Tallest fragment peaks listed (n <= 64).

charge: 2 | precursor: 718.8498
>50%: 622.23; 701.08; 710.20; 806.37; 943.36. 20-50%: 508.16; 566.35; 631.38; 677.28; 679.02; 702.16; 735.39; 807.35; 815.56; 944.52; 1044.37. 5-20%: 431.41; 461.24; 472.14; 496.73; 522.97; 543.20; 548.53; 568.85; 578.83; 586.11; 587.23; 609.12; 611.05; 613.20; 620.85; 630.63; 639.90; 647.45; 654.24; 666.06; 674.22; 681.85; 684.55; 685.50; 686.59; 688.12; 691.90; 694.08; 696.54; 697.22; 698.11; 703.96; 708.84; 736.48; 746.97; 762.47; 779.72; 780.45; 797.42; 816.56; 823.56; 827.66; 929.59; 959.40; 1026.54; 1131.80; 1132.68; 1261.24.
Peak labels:
y(4): 508.16
y(5) +N: 622.23
y(6) +I: 735.39
y(7) +A: 806.37
y(8) +H: 943.36
y(8)++: 472.14
y(9) +T: 1044.37
y(9)++: 522.97
y(10)++ +S: 566.35
y(11)++ +F: 639.90
b(6): 631.38
b(9) +AIN: 929.59
y(9)-H2O: 1026.54
b(6)-H2O: 613.20
b(8)-H2O: 797.42
p-H2O++: 710.20
y(6) isotope: 736.48
y(7) isotope: 807.35
y(8) isotope: 944.52
Best match: TGFSTHAINFGQ[+0.9840]R
P(correct): 0.95
Lower-ranked matches: -
Calculated monoisotopic mass: 1435.6844 Da
Matched intensity: 53%
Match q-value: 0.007
Observed mass: 1435.685 Da
Order taken from the database: T1-G2, F10-R13

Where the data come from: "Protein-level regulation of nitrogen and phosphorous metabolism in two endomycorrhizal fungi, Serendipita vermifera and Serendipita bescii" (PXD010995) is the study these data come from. The sample was obtained from Serendipita vermifera MAFF 305830. Experimental condition: method: 2D LC-MS/MS, LTQ Orbitrap. Protease used: trypsin. Expect fragment mass errors of up to 0.5 m/z.